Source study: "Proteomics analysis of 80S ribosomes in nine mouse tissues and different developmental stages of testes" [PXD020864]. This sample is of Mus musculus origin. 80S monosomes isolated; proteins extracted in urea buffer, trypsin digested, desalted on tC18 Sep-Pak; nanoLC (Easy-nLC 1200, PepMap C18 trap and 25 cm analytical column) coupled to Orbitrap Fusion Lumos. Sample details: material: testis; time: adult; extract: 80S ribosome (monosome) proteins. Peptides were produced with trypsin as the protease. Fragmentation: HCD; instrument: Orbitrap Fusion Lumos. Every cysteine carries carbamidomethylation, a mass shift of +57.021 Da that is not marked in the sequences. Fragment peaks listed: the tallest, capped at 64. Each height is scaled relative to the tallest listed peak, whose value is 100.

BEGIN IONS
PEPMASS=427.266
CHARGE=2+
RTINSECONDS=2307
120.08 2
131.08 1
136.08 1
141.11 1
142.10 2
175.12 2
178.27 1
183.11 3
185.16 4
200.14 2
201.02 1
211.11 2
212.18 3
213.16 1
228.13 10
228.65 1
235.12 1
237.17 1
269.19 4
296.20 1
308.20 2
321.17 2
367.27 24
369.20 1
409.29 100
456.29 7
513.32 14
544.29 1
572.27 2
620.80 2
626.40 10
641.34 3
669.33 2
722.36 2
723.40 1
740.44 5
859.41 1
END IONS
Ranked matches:
#1 LNIGPAIR [99%]
Bonds covered: 5 of 7
Protein's organism: Mus musculus
Neutral mass: 852.517 Da
What each peak is: [(175.12, "y1"), (200.14, "a2"), (211.11, "b2-NH3"), (228.13, "b2"), (228.65, "y4^2+"), (456.29, "y4"), (513.32, "y5"), (626.40, "y6"), (740.44, "y7")]